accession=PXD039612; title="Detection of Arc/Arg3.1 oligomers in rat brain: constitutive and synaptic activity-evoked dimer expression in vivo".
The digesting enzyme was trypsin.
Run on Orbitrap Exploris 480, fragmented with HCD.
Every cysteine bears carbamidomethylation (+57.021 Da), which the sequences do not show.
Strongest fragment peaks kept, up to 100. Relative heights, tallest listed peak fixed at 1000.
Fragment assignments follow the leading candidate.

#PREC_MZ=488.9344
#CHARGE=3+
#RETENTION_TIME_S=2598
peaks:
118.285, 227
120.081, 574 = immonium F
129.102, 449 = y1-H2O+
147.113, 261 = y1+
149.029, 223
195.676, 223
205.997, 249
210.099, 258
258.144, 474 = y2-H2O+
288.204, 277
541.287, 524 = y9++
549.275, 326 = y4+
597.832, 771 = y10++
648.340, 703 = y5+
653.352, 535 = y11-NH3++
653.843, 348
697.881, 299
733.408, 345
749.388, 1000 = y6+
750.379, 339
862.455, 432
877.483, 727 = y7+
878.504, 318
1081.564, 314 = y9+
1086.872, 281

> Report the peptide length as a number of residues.
The peptide has 13 residues.

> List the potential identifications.
AAQLGFKTVCIEK (0.99)

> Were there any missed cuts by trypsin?
Number missed: 1, directly after K7.

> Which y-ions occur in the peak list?
y1, y4, y5, y6, y7, y9 and y10.